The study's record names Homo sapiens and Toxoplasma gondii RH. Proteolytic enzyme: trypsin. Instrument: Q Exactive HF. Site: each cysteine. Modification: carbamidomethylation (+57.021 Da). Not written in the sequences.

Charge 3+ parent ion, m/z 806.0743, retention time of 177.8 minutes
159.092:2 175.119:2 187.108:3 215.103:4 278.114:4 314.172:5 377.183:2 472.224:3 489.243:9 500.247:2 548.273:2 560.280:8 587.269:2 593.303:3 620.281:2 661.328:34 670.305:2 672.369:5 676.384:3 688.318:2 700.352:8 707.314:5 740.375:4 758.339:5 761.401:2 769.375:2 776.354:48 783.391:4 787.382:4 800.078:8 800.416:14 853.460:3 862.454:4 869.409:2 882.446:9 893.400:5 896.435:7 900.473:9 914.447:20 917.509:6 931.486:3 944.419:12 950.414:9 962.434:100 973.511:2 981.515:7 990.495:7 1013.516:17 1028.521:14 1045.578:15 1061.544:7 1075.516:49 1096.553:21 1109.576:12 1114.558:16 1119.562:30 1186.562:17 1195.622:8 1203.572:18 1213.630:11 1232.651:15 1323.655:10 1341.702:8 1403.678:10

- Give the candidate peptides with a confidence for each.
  {"DVVIDDKEVTVQIWDTAGQER": 0.99}

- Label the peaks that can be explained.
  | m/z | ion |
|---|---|
| 962.434 | y8+ |
| 1075.516 | y9+ |
| 776.354 | y7+ |
| 661.328 | y6+ |
| 1096.553 | b10-H2O+ |
| 914.447 | b8+ |
| 1203.572 | y10+ |
| 1186.562 | y10-NH3+ |
| 1013.516 | b9+ |
| 1114.558 | b10+ |
| 944.419 | y8-H2O+ |
| 1213.630 | b11+ |
| 489.243 | y4+ |
| 1195.622 | b11-H2O+ |
| 1341.702 | b12+ |
| 560.280 | y5+ |
| 896.435 | b8-H2O+ |
| 758.339 | y7-H2O+ |
| 314.172 | b3+ |
| 215.103 | b2+ |
| 187.108 | a2+ |
| 175.119 | y1+ |
| 159.092 | imm(W) |